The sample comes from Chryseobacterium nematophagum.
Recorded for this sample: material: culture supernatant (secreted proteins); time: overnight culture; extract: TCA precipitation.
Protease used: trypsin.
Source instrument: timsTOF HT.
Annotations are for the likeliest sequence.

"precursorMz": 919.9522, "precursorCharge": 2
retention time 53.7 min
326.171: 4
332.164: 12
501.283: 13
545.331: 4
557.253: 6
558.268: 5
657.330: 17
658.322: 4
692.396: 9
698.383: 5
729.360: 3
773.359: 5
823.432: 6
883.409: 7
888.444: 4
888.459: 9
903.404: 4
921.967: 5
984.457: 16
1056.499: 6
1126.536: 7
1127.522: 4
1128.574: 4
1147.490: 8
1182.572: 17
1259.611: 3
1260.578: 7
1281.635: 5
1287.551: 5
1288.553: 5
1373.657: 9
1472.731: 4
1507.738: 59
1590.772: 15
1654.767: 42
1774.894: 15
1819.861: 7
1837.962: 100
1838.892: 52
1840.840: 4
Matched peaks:
ion	m/z
y5	545.331
y6 +F	692.396
y7 +M	823.432
y10 +TEE	1182.572
y11 +V	1281.635
y13 +PE	1507.738
y14 +M[Oxidation]	1654.767
b3 +LAM[Oxidation]	332.164
b5 +PE	558.268
b6 +V	657.330
b10	1147.490
y14-CH4SO	1590.772
precursor	1838.892
internal-PEV	326.171
Proposed peptide: LAM[Oxidation]PEVTEEMFLDGLK (good)
Modifications: oxidation on M3
Error: +3.1 ppm
Intensity explained: 49%
Bonds covered: 7 of 15
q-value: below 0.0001
Observed mass: 1837.890 Da